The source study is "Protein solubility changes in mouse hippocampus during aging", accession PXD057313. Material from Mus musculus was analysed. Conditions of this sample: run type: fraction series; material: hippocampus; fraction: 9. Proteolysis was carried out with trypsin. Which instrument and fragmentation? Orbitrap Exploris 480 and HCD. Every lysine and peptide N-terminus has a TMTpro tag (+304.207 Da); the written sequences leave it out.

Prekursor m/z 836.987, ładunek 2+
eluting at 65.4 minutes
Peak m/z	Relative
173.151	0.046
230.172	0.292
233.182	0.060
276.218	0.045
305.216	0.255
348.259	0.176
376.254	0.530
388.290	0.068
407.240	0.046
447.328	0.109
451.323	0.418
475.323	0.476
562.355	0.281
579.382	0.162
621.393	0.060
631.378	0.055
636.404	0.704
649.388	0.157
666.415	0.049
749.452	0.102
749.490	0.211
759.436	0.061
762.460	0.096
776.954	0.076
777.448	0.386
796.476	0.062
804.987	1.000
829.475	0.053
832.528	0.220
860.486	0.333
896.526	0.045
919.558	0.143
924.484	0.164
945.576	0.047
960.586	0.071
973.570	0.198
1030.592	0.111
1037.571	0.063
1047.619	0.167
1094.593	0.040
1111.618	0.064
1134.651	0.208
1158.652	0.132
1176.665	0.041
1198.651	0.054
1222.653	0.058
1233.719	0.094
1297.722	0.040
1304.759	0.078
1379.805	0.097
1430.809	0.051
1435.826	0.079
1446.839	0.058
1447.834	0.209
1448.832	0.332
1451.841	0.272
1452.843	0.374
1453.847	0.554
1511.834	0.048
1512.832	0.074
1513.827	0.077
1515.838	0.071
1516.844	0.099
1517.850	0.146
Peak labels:
- y1 +K, 451.323
- y2 +Q, 579.382
- y3 +G, 636.404
- y4 +I, 749.490
- y5 +M[Oxidation], 896.526
- y7 +SQ, 1111.618
- y8 +S, 1198.651
- y9 +V, 1297.722
- b1 +A, 376.254
- b2 +V, 475.323
- b3 +S, 562.355
- b4 +S, 649.388
- b5 +Q, 777.448
- b6 +M[Oxidation], 924.484
- b7 +I, 1037.571
- b8 +G, 1094.593
- b9 +Q, 1222.653
- y5-CH4SO, 832.528
- y6-CH4SO, 960.586
- y7-CH4SO, 1047.619
- y8-CH4SO, 1134.651
- y9-CH4SO, 1233.719
- b4-H2O, 631.378
- b5-H2O, 759.436
- b6-CH4SO, 860.486
- b7-CH4SO, 973.570
- b8-CH4SO, 1030.592
- b9-CH4SO, 1158.652
- a1, 348.259
- a2, 447.328
- a4, 621.393
- a5, 749.452
- p-CH4SO 2+, 804.987
- whole tag, 305.216
Best candidate: AVSSQM[Oxidation]IGQK, 99%
PTMs: oxidation on M6
Molecular formula: C59[13C]14H127N15[15N]4O22S
Theoretical neutral mass: 1671.9475 Da
Intensity explained: 66%
Bond coverage: 9 of 9
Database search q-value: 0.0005
Protein: Succinate--CoA ligase [ADP-forming] subunit beta, mitochondrial (Sucla2, Q9Z2I9)
Residues: 130-139
Species: Mus musculus
Residues the ladder does not order: none